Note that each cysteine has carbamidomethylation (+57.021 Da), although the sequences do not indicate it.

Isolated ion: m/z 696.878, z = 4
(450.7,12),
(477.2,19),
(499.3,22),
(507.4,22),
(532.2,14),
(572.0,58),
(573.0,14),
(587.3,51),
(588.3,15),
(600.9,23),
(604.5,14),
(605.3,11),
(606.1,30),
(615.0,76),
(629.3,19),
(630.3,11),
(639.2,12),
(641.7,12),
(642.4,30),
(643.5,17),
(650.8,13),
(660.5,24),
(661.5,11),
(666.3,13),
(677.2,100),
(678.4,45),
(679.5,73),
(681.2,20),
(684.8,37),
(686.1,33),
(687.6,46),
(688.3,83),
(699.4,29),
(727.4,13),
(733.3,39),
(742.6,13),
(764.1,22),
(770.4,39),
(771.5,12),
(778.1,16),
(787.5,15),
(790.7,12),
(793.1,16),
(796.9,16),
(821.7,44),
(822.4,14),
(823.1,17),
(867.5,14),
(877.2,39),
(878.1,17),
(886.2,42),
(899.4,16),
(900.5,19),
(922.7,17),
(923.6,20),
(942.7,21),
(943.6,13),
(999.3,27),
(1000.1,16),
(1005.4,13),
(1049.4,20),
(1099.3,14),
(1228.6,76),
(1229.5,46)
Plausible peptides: {"ALNDHHVLLEGTLLKPNMVTPGSGAAK picked at isotope +1": "very strong, 99%"}
Mods: none
Bonds covered: 8 of 26
Protein's organism: Ceratopteris richardii
Residues whose order the peaks leave open: A1-L8, K15-T20, P21-K27
Peak annotations:
507.4: b_9++
572.0: b_10++
587.3: y_7+
588.3: y_7+ 13C
629.3: y_13++
650.8: b_12++
686.1: y_14++
688.3: y_8+ or b_6+
733.3: b_20+++
742.6: y_15++
764.1: b_14++
787.5: y_9+ or b_7+
793.1: y_16++
821.7: y_17++
867.5: b_16-H2O++ or y_25+++
886.2: y_18++
900.5: b_8+
942.7: y_19++
999.3: y_20++ or b_18++
1099.3: b_20++

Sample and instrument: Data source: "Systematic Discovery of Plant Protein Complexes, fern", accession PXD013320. Sample source (organism): Ceratopteris richardii. Experimental condition: run type: fraction series; material: frond extract; extract: native extract, size exclusion chromatography. Enzyme used for proteolysis: trypsin. The instrument used was Orbitrap Fusion. MS2 resolution: low (0.5 m/z tolerance).